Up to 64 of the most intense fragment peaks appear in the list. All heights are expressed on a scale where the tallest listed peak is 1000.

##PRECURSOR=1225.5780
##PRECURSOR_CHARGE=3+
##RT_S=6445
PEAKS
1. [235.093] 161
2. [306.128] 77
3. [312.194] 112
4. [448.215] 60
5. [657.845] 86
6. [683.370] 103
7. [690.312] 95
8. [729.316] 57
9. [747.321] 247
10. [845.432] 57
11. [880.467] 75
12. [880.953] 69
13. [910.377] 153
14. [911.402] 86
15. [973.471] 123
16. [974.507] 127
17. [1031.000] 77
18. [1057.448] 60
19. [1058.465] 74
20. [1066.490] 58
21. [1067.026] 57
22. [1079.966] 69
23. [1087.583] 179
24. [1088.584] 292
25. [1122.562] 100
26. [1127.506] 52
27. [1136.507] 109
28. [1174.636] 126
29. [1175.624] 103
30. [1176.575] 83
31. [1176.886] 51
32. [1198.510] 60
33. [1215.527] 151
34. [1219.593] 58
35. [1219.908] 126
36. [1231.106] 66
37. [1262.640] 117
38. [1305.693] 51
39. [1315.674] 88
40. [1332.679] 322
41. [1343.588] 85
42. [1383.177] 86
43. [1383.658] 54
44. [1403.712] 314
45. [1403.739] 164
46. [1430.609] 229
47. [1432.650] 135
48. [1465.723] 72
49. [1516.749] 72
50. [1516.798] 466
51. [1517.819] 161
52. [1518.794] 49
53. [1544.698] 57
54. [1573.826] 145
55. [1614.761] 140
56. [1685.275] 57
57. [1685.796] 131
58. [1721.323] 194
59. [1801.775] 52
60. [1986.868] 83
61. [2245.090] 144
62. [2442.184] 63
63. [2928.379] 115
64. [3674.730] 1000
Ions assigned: 235.093 is y2+ +SE; 306.128 is y3+ +A; 690.312 is y8+; 747.321 is y9+ +G; 910.377 is y10+ +Y; 1057.448 is y11+ +F; 1215.527 is y13+ +GT; 1343.588 is y14+ +Q; 1430.609 is y15+ +S; 1614.761 is y17+ +AI; 1986.868 is y21+; 683.370 is b6+; 974.507 is b8+ +QY; 1087.583 is b9+ +L; 1174.636 is b10+ +S; 1332.679 is b12+ +SA; 1403.739 is b13+ +A; 1516.798 is b14+ +L; 1573.826 is b15+ +G; 880.467 is b17++ +DA; 973.471 is b19++ +N(+0.98)A; 1031.000 is b20++ +D; 1066.490 is b21++ +A; 2245.090 is b22+ +I; 1383.177 is b27++; 2928.379 is b28+ +Y; 1685.275 is b34++; 729.316 is y9-H2O+; 1198.510 is y13-NH3+; 1315.674 is b12-NH3+; 657.845 is b12-H2O++; 2442.184 is b24-H2O+; 1219.593 is prec-H2O+++; 1219.908 is prec-NH3+++
Candidate sequences:
#1 RVQLADQYLSSAALGDAN(+0.98)ADAISQGTFYGGGQAAASE [0.70]

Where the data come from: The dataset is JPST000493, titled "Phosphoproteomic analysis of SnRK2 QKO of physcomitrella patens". Sample details: organism: Physcomitrella patens. The peptides come from proteins digested with trypsin. The spectra were recorded on TripleTOF 5600.